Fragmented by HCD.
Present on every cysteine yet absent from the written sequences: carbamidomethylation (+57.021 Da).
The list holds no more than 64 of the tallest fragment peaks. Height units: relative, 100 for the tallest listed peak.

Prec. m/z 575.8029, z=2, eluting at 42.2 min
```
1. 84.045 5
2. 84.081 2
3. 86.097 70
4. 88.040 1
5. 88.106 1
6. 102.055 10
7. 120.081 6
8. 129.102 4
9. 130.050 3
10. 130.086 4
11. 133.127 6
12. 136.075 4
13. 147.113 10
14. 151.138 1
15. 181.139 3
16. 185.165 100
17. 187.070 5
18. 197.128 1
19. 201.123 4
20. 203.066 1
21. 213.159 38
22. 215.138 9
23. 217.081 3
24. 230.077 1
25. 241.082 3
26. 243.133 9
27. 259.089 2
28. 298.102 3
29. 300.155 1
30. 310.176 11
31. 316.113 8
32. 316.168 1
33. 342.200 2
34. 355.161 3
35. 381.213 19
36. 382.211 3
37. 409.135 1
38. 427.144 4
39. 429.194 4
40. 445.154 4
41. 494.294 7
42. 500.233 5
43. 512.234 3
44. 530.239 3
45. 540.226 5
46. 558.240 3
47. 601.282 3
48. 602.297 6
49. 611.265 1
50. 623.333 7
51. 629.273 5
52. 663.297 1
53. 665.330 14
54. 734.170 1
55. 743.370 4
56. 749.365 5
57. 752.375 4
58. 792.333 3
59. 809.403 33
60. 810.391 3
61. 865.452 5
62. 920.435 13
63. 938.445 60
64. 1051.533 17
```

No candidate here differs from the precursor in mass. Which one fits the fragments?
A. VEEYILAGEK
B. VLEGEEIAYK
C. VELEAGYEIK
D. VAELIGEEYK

Which one? B, VLEGEEIAYK.

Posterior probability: 0.99
Fragment annotation: y1 +K (147.113) | y2 +Y (310.176) | y3 +A (381.213) | y4 +I (494.294) | y5 +E (623.333) | y6 +E (752.375) | y7 +G (809.403) | y8 +E (938.445) | y9 +L (1051.533) | b2 +VL (213.159) | b3 +E (342.200) | y1-H2O (129.102) | y1-NH3 (130.086) | y8-H2O (920.435) | a2 (185.165) | int(EG) (187.070) | int(LE-CO) (215.138) | int(LE) (243.133) | int(EGE-H2O) (298.102) | int(LEG) (300.155) | int(EGE) (316.113) | int(LEGE) (429.194) | int(EGEE) (445.154) | imm(E-H2O) (84.045) | imm(K-NH3) (84.081) | imm(L/I) (86.097) | imm(E) (102.055) | imm(Y) (136.075)